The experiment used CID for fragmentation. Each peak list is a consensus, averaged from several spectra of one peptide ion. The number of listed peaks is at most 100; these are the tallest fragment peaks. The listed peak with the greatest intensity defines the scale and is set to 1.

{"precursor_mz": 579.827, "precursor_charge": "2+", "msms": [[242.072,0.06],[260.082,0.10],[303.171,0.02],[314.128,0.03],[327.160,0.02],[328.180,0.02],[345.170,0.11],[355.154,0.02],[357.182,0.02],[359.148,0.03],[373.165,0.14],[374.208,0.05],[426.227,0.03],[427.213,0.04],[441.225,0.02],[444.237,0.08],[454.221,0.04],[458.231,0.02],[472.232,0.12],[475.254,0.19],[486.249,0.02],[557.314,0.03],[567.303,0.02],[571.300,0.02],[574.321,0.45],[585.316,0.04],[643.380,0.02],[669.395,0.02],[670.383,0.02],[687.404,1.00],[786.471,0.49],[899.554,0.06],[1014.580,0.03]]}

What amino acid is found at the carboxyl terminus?
Arginine, i.e. R.

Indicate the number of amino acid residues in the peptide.
The peptide has 12 residues.

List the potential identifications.
1. GSDLVIVTAGAR (almost certain, 99%)

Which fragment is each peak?
687.40 (y(7)) | 786.47 (y(8)) | 574.32 (y(6)) | 475.25 (y(5)) | 373.17 (b(4)) | 472.23 (b(5)) | 345.17 (a(4)) | 260.08 (b(3)) | 444.24 (a(5)) | 899.55 (y(9)) | 242.07 (b(3)-18) | 374.21 (y(4)) | 585.32 (b(6)) | 454.22 (b(5)-18) | 557.31 (a(6)) | 1014.58 (y(10)) | 571.30 (precursor-17^2+) | 328.18 (int DLV) | 303.17 (y(3)) | 458.23 (y(5)-17) | 670.38 (y(7)-17) | 357.18 (y(4)-17) | 355.15 (b(4)-18) | 567.30 (b(6)-18) | 669.40 (y(7)-18)

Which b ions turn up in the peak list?
b3, b4, b5 and b6.

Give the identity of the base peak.
m/z 687.404 corresponds to y(7), i.e. the last 7 residues (IVTAGAR), charge 1+.